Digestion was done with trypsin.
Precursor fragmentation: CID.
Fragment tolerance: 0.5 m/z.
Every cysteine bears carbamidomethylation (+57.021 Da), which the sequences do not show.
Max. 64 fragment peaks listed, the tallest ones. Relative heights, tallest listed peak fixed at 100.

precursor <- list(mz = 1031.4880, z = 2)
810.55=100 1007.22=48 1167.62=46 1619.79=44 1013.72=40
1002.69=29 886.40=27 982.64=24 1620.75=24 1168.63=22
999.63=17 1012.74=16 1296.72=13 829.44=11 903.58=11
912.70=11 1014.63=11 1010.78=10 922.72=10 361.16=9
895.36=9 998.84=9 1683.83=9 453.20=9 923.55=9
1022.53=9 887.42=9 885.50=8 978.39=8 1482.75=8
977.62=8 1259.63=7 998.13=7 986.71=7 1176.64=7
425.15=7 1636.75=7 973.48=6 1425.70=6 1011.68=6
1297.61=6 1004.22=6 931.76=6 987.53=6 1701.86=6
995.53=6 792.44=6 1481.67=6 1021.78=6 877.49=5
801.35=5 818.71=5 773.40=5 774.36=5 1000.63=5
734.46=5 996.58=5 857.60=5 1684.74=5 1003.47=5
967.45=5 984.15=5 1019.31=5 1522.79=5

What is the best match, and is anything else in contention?
#1 QQGEPPEEPALGPAGGADWR	near certain

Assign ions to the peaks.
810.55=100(y16(2+)) 1007.22=48(n/a) 1167.62=46(y12) 1619.79=44(y16) 1013.72=40(n/a)
1002.69=29(n/a) 886.40=27(y9) 982.64=24(n/a) 1620.75=24(y16 M+1) 1168.63=22(y12 M+1)
999.63=17(y10) 1012.74=16(n/a) 1296.72=13(y13) 829.44=11(y8) 903.58=11(y18(2+))
912.70=11(n/a) 1014.63=11(n/a) 1010.78=10(n/a) 922.72=10(n/a) 361.16=9(y2)
895.36=9(b8) 998.84=9(n/a) 1683.83=9(b18-H2O) 453.20=9(n/a) 923.55=9(n/a)
1022.53=9(parent-H2O(2+)) 887.42=9(y9 M+1) 885.50=8(n/a) 978.39=8(n/a) 1482.75=8(n/a)
977.62=8(n/a) 1259.63=7(n/a) 998.13=7(n/a) 986.71=7(n/a) 1176.64=7(b11)
425.15=7(b4-H2O) 1636.75=7(n/a) 973.48=6(n/a) 1425.70=6(y14) 1011.68=6(n/a)
1297.61=6(y13 M+1) 1004.22=6(n/a) 931.76=6(n/a) 987.53=6(n/a) 1701.86=6(b18)
995.53=6(n/a) 792.44=6(n/a) 1481.67=6(n/a) 1021.78=6(n/a) 877.49=5(b8-H2O)
801.35=5(n/a) 818.71=5(n/a) 773.40=5(n/a) 774.36=5(n/a) 1000.63=5(y10 M+1)
734.46=5(n/a) 996.58=5(n/a) 857.60=5(n/a) 1684.74=5(n/a) 1003.47=5(n/a)
967.45=5(y19(2+)) 984.15=5(n/a) 1019.31=5(n/a) 1522.79=5(y15)